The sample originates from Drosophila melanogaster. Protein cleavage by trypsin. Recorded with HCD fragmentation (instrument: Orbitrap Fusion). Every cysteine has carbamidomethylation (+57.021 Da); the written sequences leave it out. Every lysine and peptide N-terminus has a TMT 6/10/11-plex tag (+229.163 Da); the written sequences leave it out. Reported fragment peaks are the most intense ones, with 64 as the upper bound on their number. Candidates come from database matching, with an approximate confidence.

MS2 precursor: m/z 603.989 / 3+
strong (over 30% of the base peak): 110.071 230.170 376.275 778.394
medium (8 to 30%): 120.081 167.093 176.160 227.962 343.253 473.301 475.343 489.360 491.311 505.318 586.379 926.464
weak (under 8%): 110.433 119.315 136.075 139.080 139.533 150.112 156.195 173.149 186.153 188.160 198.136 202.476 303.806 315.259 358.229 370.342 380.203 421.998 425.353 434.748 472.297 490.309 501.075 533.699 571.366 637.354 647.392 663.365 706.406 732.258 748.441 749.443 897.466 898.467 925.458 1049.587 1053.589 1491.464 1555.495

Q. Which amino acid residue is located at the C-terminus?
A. Lysine, K.

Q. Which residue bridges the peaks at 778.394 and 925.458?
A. Observed difference: 147.064. Matching residue: phenylalanine (F). Residue mass: 147.068.

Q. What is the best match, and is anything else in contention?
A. YGVNDFHTGDVK, probability 99%

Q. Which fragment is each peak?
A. y1 at 376.275, y2 at 475.343, y4 at 647.392, y5 at 748.441, b4 at 663.365, b5 at 778.394, b6 at 925.458, a6 at 897.466, immonium H at 110.071, immonium F at 120.081, immonium Y at 136.075, whole tag at 230.170

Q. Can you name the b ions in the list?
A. b4, b5 and b6.

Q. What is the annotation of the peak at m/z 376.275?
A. m/z 376.275 is assigned as y1, that is, the last residue (K), charge 1+.